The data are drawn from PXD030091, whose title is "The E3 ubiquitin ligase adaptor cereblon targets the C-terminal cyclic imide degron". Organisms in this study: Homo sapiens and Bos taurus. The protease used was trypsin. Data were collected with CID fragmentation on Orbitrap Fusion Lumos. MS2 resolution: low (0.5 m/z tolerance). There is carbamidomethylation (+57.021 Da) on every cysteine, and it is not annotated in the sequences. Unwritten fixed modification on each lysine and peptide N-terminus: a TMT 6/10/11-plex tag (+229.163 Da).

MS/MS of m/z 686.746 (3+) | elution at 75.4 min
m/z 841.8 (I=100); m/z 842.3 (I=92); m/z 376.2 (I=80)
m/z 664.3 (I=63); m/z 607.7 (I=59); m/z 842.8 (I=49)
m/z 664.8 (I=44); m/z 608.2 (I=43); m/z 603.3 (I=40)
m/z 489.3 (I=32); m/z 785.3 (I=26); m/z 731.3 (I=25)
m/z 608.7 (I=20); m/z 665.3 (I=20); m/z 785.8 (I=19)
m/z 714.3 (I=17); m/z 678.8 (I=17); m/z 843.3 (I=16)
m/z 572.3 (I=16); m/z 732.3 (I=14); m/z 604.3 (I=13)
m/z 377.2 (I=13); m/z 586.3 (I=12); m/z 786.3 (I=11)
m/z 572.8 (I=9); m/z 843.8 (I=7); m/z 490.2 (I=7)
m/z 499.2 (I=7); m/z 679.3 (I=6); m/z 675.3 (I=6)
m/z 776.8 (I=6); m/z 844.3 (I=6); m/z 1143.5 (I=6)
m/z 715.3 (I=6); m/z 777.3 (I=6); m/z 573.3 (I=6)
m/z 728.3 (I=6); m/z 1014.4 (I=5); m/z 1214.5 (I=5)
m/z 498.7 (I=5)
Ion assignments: {"376.2": "y1", "377.2": "y1 13C", "586.3": "y3-NH3", "603.3": "y3", "604.3": "y3 13C", "607.7": "b9++", "608.2": "y10++", "664.3": "b11++", "714.3": "y4-NH3", "715.3": "y4-NH3 13C", "728.3": "b12++", "731.3": "y4", "732.3": "y4 13C", "785.3": "b13++", "841.8": "b14++"}
Suggested sequence: RVVQMLGSLGGQINK
Match confidence: 0.65
Other candidates: something unlisted - 0.35
Measured neutral mass: 2057.216 Da